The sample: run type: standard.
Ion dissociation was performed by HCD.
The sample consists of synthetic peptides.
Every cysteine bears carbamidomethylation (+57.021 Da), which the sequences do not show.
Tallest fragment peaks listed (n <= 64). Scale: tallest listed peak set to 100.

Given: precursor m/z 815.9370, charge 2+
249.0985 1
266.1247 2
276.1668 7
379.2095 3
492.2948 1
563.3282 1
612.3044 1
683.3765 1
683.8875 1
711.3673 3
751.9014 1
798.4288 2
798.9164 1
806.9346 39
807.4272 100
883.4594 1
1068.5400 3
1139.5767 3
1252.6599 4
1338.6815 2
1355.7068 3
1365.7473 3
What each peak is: 249.0985 b2-NH3; 266.1247 b2; 276.1668 y2; 379.2095 b3; 492.2948 b4; 563.3282 b5; 683.3765 y12++; 751.9014 y13++; 806.9346 parent-H2O++; 807.4272 parent-NH3++; 883.4594 y7; 1068.5400 y9; 1139.5767 y10; 1252.6599 y11; 1338.6815 b12-NH3; 1355.7068 b12; 1365.7473 y12
Candidate peptides:
* QHIIAGQHILEDTR (0.99)
Mods: none; Molecular formula: C70H115N23O22; Mass error: +0.5 ppm; Explained intensity: 95%; Bonds covered: 7 of 13; Precursor neutral mass: 1629.859 Da; Order taken from the database: G6-Q7, H8-D12, T13-R14